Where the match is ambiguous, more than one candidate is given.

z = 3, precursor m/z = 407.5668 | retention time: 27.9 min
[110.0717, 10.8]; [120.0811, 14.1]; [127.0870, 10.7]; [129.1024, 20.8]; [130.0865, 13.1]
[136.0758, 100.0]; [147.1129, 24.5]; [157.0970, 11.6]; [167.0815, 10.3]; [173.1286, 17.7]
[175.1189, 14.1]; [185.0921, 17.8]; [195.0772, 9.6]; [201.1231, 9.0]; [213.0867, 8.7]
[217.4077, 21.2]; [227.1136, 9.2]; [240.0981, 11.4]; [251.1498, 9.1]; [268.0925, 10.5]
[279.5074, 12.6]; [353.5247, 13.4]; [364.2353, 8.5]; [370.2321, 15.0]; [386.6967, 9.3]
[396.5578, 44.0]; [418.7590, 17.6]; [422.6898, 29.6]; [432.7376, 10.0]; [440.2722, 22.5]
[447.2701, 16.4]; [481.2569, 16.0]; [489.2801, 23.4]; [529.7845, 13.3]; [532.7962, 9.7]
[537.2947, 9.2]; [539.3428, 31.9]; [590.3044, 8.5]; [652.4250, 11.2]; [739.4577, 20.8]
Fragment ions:
175.1189 → y1 +R
432.7376 → y7++
489.2801 → y8++ +L
590.3044 → y4-NH3
227.1136 → b2-NH3
120.0811 → imm. F
Hits:
1) SRLVSAFRER - probable, 90%
PTMs: none
Chemical formula: C52H89N19O15
Calculated mass: 1219.6786 Da
Mass error: +0.0 ppm
Bond coverage: 3 of 9
Protein match: Glutamate decarboxylase 1 (Gad1, P48318)
Taxon: Mus musculus
Observed mass: 1219.679 Da
Residues the ladder does not order: S1-R2, V4-E9

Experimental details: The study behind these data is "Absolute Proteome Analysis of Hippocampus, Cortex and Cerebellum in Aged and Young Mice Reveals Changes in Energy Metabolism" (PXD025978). The sample derives from Mus musculus. Conditions of this sample: strain: C57BL/10J; extract: SDS lysate, MED FASP LysC and trypsin digest. The digesting enzyme was trypsin. For these measurements the instrument was Q Exactive HF and fragmentation was done by HCD.